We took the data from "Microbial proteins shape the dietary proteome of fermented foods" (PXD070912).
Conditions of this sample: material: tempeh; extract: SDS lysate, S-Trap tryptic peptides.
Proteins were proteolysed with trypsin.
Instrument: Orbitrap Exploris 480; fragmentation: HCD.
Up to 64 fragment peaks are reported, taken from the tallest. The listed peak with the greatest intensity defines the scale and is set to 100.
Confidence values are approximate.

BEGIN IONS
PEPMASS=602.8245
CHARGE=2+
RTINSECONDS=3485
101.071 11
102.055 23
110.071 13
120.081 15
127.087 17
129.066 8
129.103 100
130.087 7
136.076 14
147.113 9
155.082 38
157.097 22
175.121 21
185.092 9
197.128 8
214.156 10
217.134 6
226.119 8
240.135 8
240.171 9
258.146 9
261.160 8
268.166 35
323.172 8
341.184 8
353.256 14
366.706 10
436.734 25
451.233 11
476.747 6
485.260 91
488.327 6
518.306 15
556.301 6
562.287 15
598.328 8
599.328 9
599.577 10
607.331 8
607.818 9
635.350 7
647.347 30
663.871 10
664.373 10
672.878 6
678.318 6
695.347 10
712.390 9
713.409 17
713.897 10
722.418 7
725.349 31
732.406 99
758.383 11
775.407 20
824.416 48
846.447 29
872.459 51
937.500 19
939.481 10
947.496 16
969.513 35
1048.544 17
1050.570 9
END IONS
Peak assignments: 175.121 -> y1 +R, 451.233 -> y3 +FE, 635.350 -> y5 +AI, 732.406 -> y6 +P, 366.706 -> y6(2+), 846.447 -> y7 +N, 947.496 -> y8 +T, 1048.544 -> y9 +T, 157.097 -> b2 +GV, 258.146 -> b3 +T, 240.135 -> b3-H2O, 341.184 -> b4-H2O, 129.103 -> a2, 102.055 -> Imm-E, 120.081 -> Imm-F
Top candidate: GVTTNPAIFER
Conf.: high, 99%
Runners-up: -
Modified residues: none
Chemical formula: C53H85N15O17
Theoretical neutral mass: 1203.6248 Da
Precursor mass error: +8.0 ppm
Intensity explained: 33%
Bond coverage: 7 of 10
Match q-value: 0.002
Measured neutral mass: 1203.634 Da
Stretches of unproven order: G1-V2, A7-I8, F9-E10